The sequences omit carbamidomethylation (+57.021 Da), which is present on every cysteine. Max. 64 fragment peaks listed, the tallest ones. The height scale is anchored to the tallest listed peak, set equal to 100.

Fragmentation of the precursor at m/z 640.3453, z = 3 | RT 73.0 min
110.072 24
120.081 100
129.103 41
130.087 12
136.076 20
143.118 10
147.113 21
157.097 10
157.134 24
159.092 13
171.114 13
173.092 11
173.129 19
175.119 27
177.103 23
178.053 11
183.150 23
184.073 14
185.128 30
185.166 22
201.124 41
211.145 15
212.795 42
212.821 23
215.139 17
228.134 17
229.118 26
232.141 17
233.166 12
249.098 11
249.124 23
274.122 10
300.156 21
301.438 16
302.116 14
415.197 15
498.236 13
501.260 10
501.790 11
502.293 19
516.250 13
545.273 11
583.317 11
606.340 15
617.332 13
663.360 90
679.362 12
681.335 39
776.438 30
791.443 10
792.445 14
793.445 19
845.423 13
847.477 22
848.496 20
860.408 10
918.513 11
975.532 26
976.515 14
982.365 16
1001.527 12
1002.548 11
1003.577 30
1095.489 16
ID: TSGVVCGLAVGAAIGQFVGR - good
Modifications: only the fixed ones
Mass error: +2.4 ppm
Share of listed intensity explained: 29%
Taxon: Danio rerio
Observed mass: 1918.014 Da
Identified fragments:
175.119,y1
232.141,y2
606.340,y5
663.360,y6
776.438,y7
847.477,y8
918.513,y9
975.532,y10
845.423,b9
1001.527,b11
228.134,AVG internal
120.081,imm F

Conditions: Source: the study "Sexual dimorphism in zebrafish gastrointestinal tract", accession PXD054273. Taxonomy: Danio rerio. Experimental condition: material: gastrointestinal tract. Protease: trypsin. The instrument in this experiment was Q Exactive HF; ions were fragmented by HCD.